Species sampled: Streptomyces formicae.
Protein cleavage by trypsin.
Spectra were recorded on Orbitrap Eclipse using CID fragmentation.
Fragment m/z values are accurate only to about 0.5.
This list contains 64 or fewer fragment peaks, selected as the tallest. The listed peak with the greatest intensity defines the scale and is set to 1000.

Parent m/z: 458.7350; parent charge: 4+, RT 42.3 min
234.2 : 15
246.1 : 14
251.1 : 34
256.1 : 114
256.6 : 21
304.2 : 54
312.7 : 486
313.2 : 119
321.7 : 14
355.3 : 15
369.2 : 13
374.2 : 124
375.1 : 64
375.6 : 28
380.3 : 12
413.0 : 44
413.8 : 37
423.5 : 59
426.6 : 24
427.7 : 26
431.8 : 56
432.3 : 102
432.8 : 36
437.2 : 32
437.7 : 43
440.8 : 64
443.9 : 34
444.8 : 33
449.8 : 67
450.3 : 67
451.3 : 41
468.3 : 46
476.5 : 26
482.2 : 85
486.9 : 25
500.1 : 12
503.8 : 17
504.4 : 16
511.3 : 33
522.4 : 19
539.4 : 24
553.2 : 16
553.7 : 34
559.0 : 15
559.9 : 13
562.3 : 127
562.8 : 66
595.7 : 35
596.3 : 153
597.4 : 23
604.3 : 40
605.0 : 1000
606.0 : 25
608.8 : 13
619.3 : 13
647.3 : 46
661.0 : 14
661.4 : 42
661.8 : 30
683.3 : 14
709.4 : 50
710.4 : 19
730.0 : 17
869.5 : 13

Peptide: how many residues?
13 residues long.

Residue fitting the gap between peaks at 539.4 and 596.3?
The residue mass of glycine (G) is 57.0, which matches the gap of 56.9.

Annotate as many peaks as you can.
256.1 is y4++ | 312.7 is y5++ | 374.2 is y3 | 432.3 is y11+++ | 468.3 is b1 | 482.2 is y8++ | 539.4 is b2 | 562.3 is y9++ | 596.3 is b3 | 597.4 is b3 13C | 605.0 is b8++ | 647.3 is y11++ | 661.4 is b9++ | 709.4 is b4 | 710.4 is b4 13C

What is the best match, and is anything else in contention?
* (tmtpro)-YAGIC(cam)HSDIHQAR: 0.99

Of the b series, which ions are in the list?
b1, b2, b3, b4, b8 and b9.

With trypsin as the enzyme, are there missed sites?
No missed cleavages.